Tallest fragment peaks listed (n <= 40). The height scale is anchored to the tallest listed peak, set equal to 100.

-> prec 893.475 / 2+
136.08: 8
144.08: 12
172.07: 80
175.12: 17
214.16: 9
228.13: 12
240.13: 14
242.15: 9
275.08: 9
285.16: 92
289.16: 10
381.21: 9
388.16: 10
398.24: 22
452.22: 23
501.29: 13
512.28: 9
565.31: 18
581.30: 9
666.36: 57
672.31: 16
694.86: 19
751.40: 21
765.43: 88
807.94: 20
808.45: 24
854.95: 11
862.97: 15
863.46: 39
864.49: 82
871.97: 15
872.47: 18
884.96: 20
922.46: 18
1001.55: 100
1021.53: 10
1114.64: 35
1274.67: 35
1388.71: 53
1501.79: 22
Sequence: NGLLNEALELMVGAWR (prob. 0.90)
Molecular formula: C79H128N22O23S
Monoisotopic mass: 1784.9243 Da
Share of listed intensity explained: 42%
Bond coverage: 5 of 15
Organism: Sus scrofa
Peaks accounted for:
136.08: 8 (unassigned)
144.08: 12 (a2)
172.07: 80 (b2)
175.12: 17 (y1)
214.16: 9 (unassigned)
228.13: 12 (int VGA)
240.13: 14 (unassigned)
242.15: 9 (unassigned)
275.08: 9 (unassigned)
285.16: 92 (b3)
289.16: 10 (unassigned)
381.21: 9 (b4-NH3)
388.16: 10 (unassigned)
398.24: 22 (b4)
452.22: 23 (unassigned)
501.29: 13 (unassigned)
512.28: 9 (b5)
565.31: 18 (unassigned)
581.30: 9 (unassigned)
666.36: 57 (unassigned)
672.31: 16 (unassigned)
694.86: 19 (y12²⁺)
751.40: 21 (y13²⁺)
765.43: 88 (unassigned)
807.94: 20 (y14²⁺)
808.45: 24 (y14²⁺ isotope)
854.95: 11 (unassigned)
862.97: 15 (unassigned)
863.46: 39 (unassigned)
864.49: 82 (unassigned)
871.97: 15 (unassigned)
872.47: 18 (unassigned)
884.96: 20 (p-NH3²⁺)
922.46: 18 (unassigned)
1001.55: 100 (unassigned)
1021.53: 10 (unassigned)
1114.64: 35 (unassigned)
1274.67: 35 (y11)
1388.71: 53 (y12)
1501.79: 22 (y13)

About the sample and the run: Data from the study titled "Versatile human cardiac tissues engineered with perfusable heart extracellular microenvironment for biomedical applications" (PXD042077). Species of origin: Sus scrofa domesticus. Decellularized porcine heart extracellular matrix (HEM) hydrogel, used as a scaffold for engineered human cardiac tissues, was profiled by bottom-up proteomics. The design tests reproducibility across production batches from one donor (A#1–A#3) and across different donor hearts (A, B, C). Porcine hearts decellularized and processed to ECM hydrogel; bottom-up proteomics digestion; LC-MS/MS on Q Exactive HF. Sample conditions: material: decellularized heart extracellular matrix hydrogel. Protein digestion was performed with trypsin. Fragmentation: HCD; instrument: Q Exactive HF.